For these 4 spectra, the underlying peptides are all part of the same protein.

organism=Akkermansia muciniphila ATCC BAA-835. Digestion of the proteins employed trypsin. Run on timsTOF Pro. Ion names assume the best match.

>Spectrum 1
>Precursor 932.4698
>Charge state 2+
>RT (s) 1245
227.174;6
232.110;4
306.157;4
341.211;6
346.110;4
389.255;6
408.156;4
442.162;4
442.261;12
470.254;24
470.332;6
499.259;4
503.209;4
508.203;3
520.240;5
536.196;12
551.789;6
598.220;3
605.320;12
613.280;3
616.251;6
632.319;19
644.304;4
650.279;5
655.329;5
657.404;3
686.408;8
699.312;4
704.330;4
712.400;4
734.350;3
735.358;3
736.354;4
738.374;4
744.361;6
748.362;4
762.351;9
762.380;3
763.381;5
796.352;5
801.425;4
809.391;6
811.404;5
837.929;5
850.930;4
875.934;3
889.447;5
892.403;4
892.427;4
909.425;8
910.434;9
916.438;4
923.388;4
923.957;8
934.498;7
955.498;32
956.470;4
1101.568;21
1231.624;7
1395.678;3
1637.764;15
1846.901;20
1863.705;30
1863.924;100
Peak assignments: 470.332 y(4); 686.408 y(6); 801.425 y(7); 955.498 y(9); 551.789 y(10)²⁺; 1231.624 y(11); 1637.764 y(14); 875.934 y(15)²⁺; 227.174 b(2); 470.254 b(4); 762.380 b(6); 909.425 b(7); 744.361 b(6)-H2O; 892.403 b(7)-NH3; 442.261 a(4); 923.957 parent-NH3²⁺; 1863.924 parent; 520.240 int(LNEY); 536.196 int(NEYE); 910.434 b(7) 13C
Leading candidate: LLNEYEFPGDDTPIIK - 0.99

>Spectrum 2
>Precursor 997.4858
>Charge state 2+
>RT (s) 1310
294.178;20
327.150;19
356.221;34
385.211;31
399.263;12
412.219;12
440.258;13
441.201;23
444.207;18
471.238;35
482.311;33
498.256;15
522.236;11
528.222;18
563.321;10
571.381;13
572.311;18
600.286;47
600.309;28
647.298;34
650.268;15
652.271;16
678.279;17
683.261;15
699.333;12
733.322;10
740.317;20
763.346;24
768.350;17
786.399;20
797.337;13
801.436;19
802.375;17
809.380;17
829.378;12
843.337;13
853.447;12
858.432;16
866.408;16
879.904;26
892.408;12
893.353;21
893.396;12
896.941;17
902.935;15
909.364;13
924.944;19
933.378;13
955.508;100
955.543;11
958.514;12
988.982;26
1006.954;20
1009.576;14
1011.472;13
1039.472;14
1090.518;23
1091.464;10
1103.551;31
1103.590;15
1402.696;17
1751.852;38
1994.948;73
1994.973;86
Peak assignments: 571.381 y(5); 801.436 y(7); 955.508 y(9); 1751.852 y(15); 356.221 b(3); 471.238 b(4); 600.286 b(5); 763.346 b(6); 892.408 b(7); 1039.472 b(8); 1011.472 a(8); 988.982 parent-NH3²⁺
Leading candidate: ELLN(deam)EYEFPGDDTPIIK - 0.98

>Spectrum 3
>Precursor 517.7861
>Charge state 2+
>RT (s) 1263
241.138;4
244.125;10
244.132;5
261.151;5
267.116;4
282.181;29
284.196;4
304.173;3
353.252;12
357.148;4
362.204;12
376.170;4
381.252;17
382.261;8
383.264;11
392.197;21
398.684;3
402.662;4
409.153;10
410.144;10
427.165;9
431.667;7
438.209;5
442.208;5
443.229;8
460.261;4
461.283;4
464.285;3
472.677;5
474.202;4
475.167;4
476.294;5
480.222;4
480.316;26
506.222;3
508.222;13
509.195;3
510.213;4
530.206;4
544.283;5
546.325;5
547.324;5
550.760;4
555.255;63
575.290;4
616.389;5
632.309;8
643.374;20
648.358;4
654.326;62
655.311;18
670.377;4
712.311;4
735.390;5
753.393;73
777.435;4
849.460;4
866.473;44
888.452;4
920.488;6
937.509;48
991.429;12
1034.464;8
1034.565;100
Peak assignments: 261.151 y(2); 392.197 y(3); 555.255 y(4); 654.326 y(5); 753.393 y(6); 866.473 y(7); 937.509 y(8); 282.181 b(3); 381.252 b(4); 480.316 b(5); 643.374 b(6); 888.452 b(8); 244.132 y(2)-NH3; 849.460 y(7)-NH3; 920.488 y(8)-NH3; 353.252 a(4); 1034.565 parent; 284.196 int(AIV); 362.204 int(VVY); 383.264 int(AIVV); 409.153 int(YMN); 508.222 int(VYMN)
Leading candidate: PAIVVYMNK - 0.99

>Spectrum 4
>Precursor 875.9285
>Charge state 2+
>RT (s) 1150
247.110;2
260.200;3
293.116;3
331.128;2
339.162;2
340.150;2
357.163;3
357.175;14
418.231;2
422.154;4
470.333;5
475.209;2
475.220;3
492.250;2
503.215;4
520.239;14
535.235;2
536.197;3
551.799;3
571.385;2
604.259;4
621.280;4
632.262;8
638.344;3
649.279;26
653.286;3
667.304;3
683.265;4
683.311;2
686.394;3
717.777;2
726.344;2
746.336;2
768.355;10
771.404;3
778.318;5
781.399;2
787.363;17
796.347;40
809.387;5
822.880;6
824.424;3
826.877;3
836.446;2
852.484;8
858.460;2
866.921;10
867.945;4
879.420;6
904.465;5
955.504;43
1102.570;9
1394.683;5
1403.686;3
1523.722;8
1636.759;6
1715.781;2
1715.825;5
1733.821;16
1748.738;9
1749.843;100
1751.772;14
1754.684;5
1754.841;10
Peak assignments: 260.200 y(2); 470.333 y(4); 571.385 y(5); 858.460 y(8); 955.504 y(9); 1102.570 y(10); 551.799 y(10)²⁺; 1394.683 y(12); 1523.722 y(13); 357.175 b(3); 520.239 b(4); 649.279 b(5); 796.347 b(6); 339.162 b(3)-H2O; 340.150 b(3)-NH3; 503.215 b(4)-NH3; 632.262 b(5)-NH3; 768.355 a(6); 866.921 parent-H2O²⁺; 422.154 int(EYE); 536.197 int(NEYE)
Leading candidate: LNEYEFPGDDTPIIK - 0.99

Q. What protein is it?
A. Elongation factor Tu (tuf, B2UQY9).

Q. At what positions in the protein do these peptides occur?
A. PAIVVYMNK (129-137), ELLNEYEFPGDDTPIIK (156-172), LLNEYEFPGDDTPIIK (157-172), LNEYEFPGDDTPIIK (158-172).

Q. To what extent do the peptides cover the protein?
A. 26 of 394 residues (7%).